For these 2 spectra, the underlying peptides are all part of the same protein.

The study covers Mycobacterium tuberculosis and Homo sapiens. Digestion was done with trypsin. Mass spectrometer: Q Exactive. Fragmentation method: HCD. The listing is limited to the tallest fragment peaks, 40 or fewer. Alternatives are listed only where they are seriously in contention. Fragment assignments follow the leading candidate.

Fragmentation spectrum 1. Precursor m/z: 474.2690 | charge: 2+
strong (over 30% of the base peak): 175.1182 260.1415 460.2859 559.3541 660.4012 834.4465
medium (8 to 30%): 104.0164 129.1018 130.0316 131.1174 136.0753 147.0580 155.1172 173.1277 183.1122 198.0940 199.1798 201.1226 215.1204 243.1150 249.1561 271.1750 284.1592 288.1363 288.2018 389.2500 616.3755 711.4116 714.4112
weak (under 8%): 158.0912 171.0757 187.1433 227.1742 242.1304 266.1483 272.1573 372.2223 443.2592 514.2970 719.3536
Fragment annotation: 158.0912 (y_1-NH3), 173.1277 (int TV-CO), 175.1182 (y_1), 183.1122 (int TV-H2O), 201.1226 (int TV), 260.1415 (a_2), 271.1750 (y_2-NH3), 272.1573 (int TVA), 288.1363 (b_2), 288.2018 (y_2), 372.2223 (y_3-NH3), 389.2500 (y_3), 443.2592 (y_4-NH3), 460.2859 (y_4), 559.3541 (y_5), 660.4012 (y_6), 834.4465 (y_7)
Possible sequences:
  LC[Propionamide]TVATLR | probable

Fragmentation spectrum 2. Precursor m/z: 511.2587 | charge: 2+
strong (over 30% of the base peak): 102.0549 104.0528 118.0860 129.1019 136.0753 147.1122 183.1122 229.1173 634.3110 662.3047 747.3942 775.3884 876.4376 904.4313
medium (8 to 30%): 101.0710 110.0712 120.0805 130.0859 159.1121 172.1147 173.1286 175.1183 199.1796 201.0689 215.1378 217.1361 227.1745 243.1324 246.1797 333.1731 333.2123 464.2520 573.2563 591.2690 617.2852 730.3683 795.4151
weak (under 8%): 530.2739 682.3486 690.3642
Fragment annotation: 102.0549 (imm. E), 118.0860 (y_1), 120.0805 (imm. F), 229.1173 (y_2-H2O), 573.2563 (b_5-H2O), 591.2690 (b_5), 634.3110 (a_6), 662.3047 (b_6), 747.3942 (a_7), 775.3884 (b_7), 876.4376 (a_8), 904.4313 (b_8)
Possible sequences:
  RPCFSALEV | secure

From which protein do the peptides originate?
Albumin (ALB, P02768, Homo sapiens).

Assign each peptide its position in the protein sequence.
LCTVATLR (98-105), RPCFSALEV (509-517).

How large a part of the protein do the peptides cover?
17 of 609 residues covered (3%).